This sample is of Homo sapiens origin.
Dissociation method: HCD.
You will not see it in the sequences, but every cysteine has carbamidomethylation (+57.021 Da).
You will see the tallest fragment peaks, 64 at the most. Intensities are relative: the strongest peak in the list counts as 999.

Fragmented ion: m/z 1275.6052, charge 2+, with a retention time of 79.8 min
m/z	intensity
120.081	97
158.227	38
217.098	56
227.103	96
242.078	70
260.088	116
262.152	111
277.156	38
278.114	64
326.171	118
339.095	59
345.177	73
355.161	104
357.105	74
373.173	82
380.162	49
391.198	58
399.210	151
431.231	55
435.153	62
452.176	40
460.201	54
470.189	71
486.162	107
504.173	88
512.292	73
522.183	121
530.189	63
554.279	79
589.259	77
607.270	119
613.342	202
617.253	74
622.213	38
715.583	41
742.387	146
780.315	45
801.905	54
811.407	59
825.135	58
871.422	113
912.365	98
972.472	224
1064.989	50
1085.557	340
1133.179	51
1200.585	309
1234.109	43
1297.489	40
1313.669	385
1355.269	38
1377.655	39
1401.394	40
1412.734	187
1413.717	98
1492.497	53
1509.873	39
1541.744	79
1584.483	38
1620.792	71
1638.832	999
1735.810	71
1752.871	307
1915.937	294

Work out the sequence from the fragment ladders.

Precursor at m/z 1275.6052 and 2+, hence neutral mass 2549.196 Da.

y series read C-terminus first; origin at water plus a proton (19.018):
y2 262.152: +243.134 = possibly D + K, or R + S (order not shown)
y3 399.210: +137.058 = H
y4 512.292: +113.082 = L/I
y5 613.342: +101.050 = T
y6 742.387: +129.045 = E
y7 871.422: +129.035 = E
y8 972.472: +101.050 = T
y9 1085.557: +113.085 = L/I
y10 1200.585: +115.028 = D
y11 1313.669: +113.084 = L/I
y12 1412.734: +99.065 = V
y14 1638.832: +226.098 = possibly E + P (order not shown)
y15 1752.871: +114.039 = N
y16 1915.937: +163.066 = Y
The whole peptide (MH+) lies 634.27 above the last y ion, matching a stretch of undetermined residues

b series read N-terminus first; origin at a proton (1.007):
b ion 435.153: +434.146 = a stretch of undetermined residues
b ion 522.183: +87.030 = S
b ion 912.365: +390.182 = a stretch of undetermined residues

The complement of y 1915.937 lies 113.09 from b 522.183: L/I

That gives {434.146}SLYN{226.098}VLDLTEETLH{243.134}; these steps do not settle the rest. L stands for leucine or isoleucine, which have the same mass.

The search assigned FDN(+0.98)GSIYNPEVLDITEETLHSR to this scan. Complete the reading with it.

The gap of 434.146 is FDN(+0.98)G, calculated 434.144.
The gap of 226.098 is PE, calculated 226.095.
The gap of 243.134 is SR, calculated 243.133.
Whole peptide: calculated 2549.192 Da, measured 2549.196.

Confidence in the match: 0.99
Fragment matches: {"immonium F": 120.08, "PE internal": 227.10, "N(+0.98)GS-H2O internal": 242.08, "N(+0.98)GS internal": 260.09, "y2": 262.15, "IY internal": 277.16, "YN internal": 278.11, "PEV internal": 326.17, "N(+0.98)GSI internal": 373.17, "IYN internal": 391.20, "y3": 399.21, "b4": 435.15, "b5-H2O": 504.17, "y4": 512.29, "b5": 522.18, "PEVLD internal": 554.28, "y5": 613.34, "b6-H2O": 617.25, "y6": 742.39, "b7-H2O": 780.32, "y14-NH3(2+)": 811.41, "y7": 871.42, "b8": 912.37, "y8": 972.47, "y9": 1085.56, "y10": 1200.59, "y11": 1313.67, "y12": 1412.73, "y14": 1638.83, "y15": 1752.87, "y16": 1915.94}